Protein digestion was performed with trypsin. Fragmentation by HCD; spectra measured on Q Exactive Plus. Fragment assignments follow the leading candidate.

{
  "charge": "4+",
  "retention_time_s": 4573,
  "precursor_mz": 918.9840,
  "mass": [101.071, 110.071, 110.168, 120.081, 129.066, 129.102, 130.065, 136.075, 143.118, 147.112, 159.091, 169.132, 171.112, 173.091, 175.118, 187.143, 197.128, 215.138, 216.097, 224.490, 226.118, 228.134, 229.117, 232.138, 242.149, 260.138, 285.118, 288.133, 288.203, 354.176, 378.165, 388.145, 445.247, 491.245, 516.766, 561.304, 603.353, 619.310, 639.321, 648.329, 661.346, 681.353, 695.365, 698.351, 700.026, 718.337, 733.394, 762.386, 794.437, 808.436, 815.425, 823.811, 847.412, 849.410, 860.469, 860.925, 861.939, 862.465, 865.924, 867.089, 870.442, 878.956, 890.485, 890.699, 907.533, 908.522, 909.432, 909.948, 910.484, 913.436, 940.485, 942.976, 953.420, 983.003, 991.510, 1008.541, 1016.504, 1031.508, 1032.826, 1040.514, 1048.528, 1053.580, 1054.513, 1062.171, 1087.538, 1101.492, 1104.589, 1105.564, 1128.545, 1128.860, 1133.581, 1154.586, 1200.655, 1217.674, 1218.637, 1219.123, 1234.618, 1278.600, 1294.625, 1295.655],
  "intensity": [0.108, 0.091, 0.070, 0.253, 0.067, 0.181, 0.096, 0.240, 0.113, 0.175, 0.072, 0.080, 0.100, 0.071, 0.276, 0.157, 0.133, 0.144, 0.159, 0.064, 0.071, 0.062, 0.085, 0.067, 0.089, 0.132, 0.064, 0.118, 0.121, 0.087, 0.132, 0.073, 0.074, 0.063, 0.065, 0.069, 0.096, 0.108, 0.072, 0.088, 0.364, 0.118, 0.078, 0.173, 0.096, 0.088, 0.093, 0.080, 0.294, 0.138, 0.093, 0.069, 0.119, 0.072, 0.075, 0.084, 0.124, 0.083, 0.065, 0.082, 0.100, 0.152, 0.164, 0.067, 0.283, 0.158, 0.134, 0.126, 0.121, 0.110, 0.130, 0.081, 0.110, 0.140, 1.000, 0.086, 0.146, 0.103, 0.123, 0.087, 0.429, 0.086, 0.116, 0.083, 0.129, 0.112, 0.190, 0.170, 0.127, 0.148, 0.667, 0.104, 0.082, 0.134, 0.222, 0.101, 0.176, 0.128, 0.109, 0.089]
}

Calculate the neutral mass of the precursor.
3671.907 Da, which is the difference m/z − 1.00728 multiplied by 4.

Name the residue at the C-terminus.
That is arginine (R).

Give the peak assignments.
imm. Q 101.071, imm. H 110.071, imm. F 120.081, int AG 129.066, int GI-CO 143.118, a2 169.132, int GI 171.112, y1 175.118, int IT-CO 187.143, b2 197.128, int IT 215.138, int TN 216.097, int PQ 226.118, int IN 228.134, y2 288.203, int PQQ 354.176, int TNDG 388.145, y5 561.304, y17+++ 661.346, b7 681.353, y6 698.351, b8 794.437, y15-NH3++ 870.442, y15++ 878.956, b9-NH3 890.485, b9 907.533, y7 940.485, y16++ 942.976, y17-NH3++ 983.003, y17++ 991.510, y18++ 1048.528, y8 1053.580, b11-H2O 1104.589, y20++ 1133.581, y9 1200.655, y22++ 1218.637

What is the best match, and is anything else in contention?
* VPPQTSAIITNDGIGINPQQSAGNVFLK(gg)HGSELR | 0.99

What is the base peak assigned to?
The m/z 991.510 peak is y17++, meaning the last 17 residues (PQQSAGNVFLKHGSELR), charge 2+.

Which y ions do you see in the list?
y1, y2, y5, y6, y7, y8, y9, y15, y16, y17, y18, y20 and y22.

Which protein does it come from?
Ubiquitin-fold modifier 1 (At1g77710, Q9CA23), residues 45 to 78.